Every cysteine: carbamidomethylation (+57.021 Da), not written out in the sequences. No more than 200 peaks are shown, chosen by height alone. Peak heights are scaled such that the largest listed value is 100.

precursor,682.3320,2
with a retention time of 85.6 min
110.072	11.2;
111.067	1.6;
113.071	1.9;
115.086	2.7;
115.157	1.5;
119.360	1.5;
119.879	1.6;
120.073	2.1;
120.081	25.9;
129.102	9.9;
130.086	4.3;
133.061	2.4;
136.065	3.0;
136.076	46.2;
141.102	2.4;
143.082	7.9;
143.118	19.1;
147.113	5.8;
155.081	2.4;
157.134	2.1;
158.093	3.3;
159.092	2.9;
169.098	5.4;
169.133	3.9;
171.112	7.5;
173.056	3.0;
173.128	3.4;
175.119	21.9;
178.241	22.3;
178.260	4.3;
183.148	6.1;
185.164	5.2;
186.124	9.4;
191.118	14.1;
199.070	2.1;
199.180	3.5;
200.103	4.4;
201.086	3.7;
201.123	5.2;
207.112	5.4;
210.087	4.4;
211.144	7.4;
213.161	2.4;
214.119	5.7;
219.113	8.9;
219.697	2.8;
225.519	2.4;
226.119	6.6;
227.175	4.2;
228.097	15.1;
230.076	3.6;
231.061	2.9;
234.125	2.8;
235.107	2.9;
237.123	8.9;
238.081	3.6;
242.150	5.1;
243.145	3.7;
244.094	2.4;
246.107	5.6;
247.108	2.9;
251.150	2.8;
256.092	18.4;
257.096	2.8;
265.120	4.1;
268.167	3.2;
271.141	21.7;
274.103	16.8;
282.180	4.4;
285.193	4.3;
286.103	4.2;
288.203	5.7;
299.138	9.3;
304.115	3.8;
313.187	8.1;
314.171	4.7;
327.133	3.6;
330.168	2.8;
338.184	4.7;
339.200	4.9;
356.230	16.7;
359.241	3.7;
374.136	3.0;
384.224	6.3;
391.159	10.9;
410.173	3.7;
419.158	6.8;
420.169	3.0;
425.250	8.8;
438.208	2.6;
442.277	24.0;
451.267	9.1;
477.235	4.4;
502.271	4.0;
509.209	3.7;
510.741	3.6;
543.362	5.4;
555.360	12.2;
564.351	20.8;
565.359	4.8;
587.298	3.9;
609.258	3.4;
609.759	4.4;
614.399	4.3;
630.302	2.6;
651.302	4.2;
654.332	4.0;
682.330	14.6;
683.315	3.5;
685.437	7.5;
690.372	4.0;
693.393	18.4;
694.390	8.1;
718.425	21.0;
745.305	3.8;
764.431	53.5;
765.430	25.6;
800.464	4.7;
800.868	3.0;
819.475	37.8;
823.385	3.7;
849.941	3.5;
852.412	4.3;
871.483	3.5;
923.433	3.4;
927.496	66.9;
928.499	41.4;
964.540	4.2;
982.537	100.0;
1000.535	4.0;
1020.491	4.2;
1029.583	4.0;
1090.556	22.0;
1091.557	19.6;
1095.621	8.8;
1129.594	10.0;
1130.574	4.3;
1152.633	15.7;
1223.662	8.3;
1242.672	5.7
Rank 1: DGTYYAELYLR
Estimated probability: 0.99
PTMs: none | Formula: C63H90N14O20 | Calculated mass: 1362.6456 Da | Observed mass: 1362.649 Da | Order not shown by the fragments: D1-G2
Peaks accounted for: immonium Y at 136.076 | y(1)-NH3+ at 158.093 | b(2)+ at 173.056 | y(1)+ at 175.119 | a(3)+ at 246.107 | b(3)-H2O+ at 256.092 | b(3)-H2O+ isotope at 257.096 | b(3)+ at 274.103 | y(2)+ at 288.203 | int AEL at 314.171 | b(4)-H2O+ at 419.158 | y(3)+ at 451.267 | int YAEL at 477.235 | y(4)+ at 564.351 | y(4)+ isotope at 565.359 | y(9)-H2O++ at 587.298 | prec++ at 682.330 | y(5)+ at 693.393 | y(6)+ at 764.431 | y(6)+ isotope at 765.430 | y(7)+ at 927.496 | y(7)+ isotope at 928.499 | y(8)+ at 1090.556 | y(8)+ isotope at 1091.557
Probable second peptide in the scan: FAEYGVHLEEADAAAILAR (3+, m/z 682.68): b(2)+ at 219.113 | y(3)+ at 359.241 | y(5)+ at 543.362 | y(6)+ at 614.399 | y(7)+ at 685.437 | y(8)+ at 800.464 | y(12)+ at 1242.672

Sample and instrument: The biological material was derived from Moorella thermoacetica ATCC 39073. Sample conditions: strain: ATCC 39073. The proteins had been digested by trypsin. Instrument = Orbitrap Fusion Lumos; fragmentation = HCD.